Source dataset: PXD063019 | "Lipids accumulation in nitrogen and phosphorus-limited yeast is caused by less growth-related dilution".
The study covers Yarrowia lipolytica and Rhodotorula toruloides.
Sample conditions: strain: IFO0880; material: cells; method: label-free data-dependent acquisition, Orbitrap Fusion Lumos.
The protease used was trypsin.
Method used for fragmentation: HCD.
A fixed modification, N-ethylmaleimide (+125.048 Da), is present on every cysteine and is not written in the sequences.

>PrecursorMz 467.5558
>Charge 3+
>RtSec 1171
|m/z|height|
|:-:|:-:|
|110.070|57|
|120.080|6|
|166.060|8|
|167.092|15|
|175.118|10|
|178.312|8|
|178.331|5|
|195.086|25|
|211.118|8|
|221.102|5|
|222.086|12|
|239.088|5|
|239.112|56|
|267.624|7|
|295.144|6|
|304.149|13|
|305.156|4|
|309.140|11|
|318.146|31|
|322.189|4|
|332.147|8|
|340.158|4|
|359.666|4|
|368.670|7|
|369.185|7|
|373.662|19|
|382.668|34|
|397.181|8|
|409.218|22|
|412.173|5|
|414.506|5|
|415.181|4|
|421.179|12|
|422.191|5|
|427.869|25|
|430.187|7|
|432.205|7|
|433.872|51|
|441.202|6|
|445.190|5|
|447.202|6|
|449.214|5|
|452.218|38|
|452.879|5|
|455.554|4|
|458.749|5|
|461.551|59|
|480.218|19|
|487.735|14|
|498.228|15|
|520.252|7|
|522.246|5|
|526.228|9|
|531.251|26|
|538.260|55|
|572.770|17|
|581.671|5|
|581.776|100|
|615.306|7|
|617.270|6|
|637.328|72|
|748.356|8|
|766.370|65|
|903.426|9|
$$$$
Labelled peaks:
y10^2	581.776
y5	637.328
y6	766.370
p-H2O^3	461.551
H immonium	110.070
b2	239.112
y4	538.260
y11^3	433.872
y7^2	452.218
b7^2	382.668
b6^2	318.146
y9^2	531.251
y3	409.218
b5-H2O	480.218
b7-H2O^2	373.662
y10-H2O^2	572.770
b5	498.228
y8^2	487.735
b6-H2O^2	309.140
y1	175.118
y7	903.426
y6-H2O	748.356
internal HTSA	397.181
a2	211.118
b8^2	432.205
y4-H2O	520.252
b6-H2O	617.270
F immonium	120.080
y9-H2O^2	522.246
b2-H2O	221.102
internal EVES	445.190
y2	322.189
b3	340.158
y2-NH3	305.156
What it could be:
- THTSAHEVESFR: 99%
Mods: none; Molecular formula: C59H89N19O21; Monoisotopic mass: 1399.6480 Da; Mass error: -1.8 ppm; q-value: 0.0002; Neutral mass: 1399.646 Da; Order not fixed by the main ion series: none